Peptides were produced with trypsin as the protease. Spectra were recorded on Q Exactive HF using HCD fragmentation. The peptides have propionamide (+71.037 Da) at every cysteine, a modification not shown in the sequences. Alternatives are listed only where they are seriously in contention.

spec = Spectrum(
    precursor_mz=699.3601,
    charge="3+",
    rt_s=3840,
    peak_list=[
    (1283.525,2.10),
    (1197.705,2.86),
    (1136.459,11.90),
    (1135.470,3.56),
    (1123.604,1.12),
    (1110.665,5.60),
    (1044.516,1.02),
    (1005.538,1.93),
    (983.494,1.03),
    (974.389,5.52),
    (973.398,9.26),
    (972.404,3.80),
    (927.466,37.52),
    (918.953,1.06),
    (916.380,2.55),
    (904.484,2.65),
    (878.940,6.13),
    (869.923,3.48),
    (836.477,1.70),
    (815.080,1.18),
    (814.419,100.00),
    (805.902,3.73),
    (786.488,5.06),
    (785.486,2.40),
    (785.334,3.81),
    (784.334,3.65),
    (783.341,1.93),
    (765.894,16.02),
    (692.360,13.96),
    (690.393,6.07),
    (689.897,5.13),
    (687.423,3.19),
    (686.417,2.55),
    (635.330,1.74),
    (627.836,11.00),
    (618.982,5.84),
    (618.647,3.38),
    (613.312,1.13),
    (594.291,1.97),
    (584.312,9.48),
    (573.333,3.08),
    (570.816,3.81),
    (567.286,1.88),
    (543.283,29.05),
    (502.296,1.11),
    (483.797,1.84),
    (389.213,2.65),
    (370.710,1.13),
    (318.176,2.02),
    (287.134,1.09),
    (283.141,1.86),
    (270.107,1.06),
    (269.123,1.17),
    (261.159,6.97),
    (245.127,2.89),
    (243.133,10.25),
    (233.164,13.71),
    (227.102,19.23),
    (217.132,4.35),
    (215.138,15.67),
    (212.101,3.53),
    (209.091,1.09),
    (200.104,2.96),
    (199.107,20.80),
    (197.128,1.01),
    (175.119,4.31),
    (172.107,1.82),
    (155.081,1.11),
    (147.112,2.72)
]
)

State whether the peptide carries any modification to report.
No, nothing to report.

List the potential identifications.
IEPEPFENCLLRPGSPAR (very strong, 99%)

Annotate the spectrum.
155.081 (int(PG)), 172.107 (y3 2+), 175.119 (y1), 199.107 (int(EP-CO)), 209.091 (int(EP-H2O)), 215.138 (a2), 217.132 (int(PF-CO)), 227.102 (int(EP)), 243.133 (b2), 245.127 (int(PF)), 370.710 (y7 2+), 483.797 (y9 2+), 567.286 (y6-NH3), 570.816 (y10 2+), 584.312 (y6), 618.647 (y16 3+), 618.982 (y16 3+ isotope), 627.836 (y11 2+), 692.360 (y12 2+), 765.894 (y13 2+), 805.902 (y14-NH3 2+), 814.419 (y14 2+), 836.477 (y8-NH3), 878.940 (y15 2+), 918.953 (y16-NH3 2+), 927.466 (y16 2+), 1123.604 (y10-NH3)